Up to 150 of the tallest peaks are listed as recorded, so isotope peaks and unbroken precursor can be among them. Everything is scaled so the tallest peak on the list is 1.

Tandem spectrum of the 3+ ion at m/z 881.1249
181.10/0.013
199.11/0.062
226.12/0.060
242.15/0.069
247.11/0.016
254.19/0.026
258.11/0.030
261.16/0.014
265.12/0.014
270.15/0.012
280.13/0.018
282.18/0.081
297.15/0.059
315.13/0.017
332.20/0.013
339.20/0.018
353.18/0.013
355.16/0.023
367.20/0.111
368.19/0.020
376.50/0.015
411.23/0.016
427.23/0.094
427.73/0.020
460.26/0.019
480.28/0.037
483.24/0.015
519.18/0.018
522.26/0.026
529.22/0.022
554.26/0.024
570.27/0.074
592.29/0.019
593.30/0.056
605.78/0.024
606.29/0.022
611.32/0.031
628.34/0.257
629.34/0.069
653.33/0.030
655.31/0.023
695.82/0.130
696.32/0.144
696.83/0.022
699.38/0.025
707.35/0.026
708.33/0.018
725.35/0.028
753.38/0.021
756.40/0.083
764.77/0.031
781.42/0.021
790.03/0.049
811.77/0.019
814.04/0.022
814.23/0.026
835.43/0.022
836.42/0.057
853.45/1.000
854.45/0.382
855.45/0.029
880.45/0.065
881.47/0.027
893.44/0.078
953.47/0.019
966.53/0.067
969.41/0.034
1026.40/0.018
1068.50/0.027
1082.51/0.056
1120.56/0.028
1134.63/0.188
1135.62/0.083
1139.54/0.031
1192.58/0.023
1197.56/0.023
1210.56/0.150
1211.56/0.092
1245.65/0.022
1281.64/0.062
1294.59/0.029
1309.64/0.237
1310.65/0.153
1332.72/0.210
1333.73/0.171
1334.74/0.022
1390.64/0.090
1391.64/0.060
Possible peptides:
  LQDGDKPAGEAGAVPTPAIPGAPAQANK (99%)
Mods: none
Formula: C114H185N33O39
Error: +0.8 ppm
Backbone bonds with an ion: 15 of 27
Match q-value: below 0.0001
Precursor neutral mass: 2640.353 Da
Residues whose order the peaks leave open: L1-Q2, D3-D5, K6-A11, P15-T16, P17-A18, P23-A24, N27-K28
Annotated peaks: {"181.10": "internal PT-H2O", "199.11": "internal PT", "226.12": "internal PAG", "242.15": "b2", "258.11": "internal AGE", "261.16": "y2", "282.18": "internal PAI", "297.15": "internal PAQ", "315.13": "internal GEAG", "332.20": "y3", "339.20": "internal AIPG", "355.16": "internal PAGE", "367.20": "internal PTPA", "368.19": "internal APAQ", "427.23": "y9^2+", "427.73": "y9^2+ 13C", "460.26": "y4", "480.28": "internal PTPAI", "522.26": "internal PGAPAQ", "529.22": "b5", "570.27": "b12^2+", "605.78": "b13^2+", "606.29": "b13^2+ 13C", "611.32": "y6-NH3", "628.34": "y6", "629.34": "y6 13C", "655.31": "b14^2+", "699.38": "y7", "756.40": "y8", "836.42": "y9-NH3", "853.45": "y9", "854.45": "y9 13C", "855.45": "y9 13C2", "966.53": "y10", "1082.51": "b11", "1134.63": "y12", "1135.62": "y12 13C", "1139.54": "b12", "1192.58": "b13-H2O", "1210.56": "b13", "1211.56": "b13 13C", "1281.64": "a14", "1309.64": "b14", "1310.65": "b14 13C", "1332.72": "y14", "1333.73": "y14 13C"}

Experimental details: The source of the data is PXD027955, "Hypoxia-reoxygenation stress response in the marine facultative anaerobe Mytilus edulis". Sampled organism(s): Mytilus edulis. Digestion enzyme: trypsin. Note that the instrument was Q Exactive.